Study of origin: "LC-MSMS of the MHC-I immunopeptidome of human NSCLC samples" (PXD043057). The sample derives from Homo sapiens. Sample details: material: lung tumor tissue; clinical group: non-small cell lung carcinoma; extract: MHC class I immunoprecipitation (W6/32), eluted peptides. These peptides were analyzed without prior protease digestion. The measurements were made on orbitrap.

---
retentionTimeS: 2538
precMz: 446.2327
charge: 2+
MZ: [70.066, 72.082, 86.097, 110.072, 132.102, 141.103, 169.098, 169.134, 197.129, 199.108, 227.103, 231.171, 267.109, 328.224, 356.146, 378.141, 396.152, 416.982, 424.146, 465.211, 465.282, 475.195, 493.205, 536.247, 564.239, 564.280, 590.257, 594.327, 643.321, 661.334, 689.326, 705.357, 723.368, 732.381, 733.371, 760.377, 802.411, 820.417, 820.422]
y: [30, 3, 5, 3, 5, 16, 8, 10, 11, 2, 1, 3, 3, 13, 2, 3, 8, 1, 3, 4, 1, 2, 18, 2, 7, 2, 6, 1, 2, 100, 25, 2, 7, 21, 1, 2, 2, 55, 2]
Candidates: {"APEEHPVL": "99%"}
Explained intensity: 44%; Neutral mass: 890.451 Da; Stretches of unproven order: none
Fragment matches: 70.066 = imm P; 72.082 = imm V; 86.097 = imm L/I; 110.072 = imm H; 132.102 = y1; 141.103 = a2; 169.098 = b2; 231.171 = y2; 328.224 = y3; 356.146 = int. PEE; 378.141 = int. EEH-H2O; 396.152 = int. EEH; 465.282 = y4; 493.205 = int. PEEH; 536.247 = a5; 564.239 = b5; 590.257 = int. PEEHP; 594.327 = y5; 689.326 = int. PEEHPV; 705.357 = y6-H2O; 723.368 = y6; 802.411 = y7-H2O; 820.422 = y7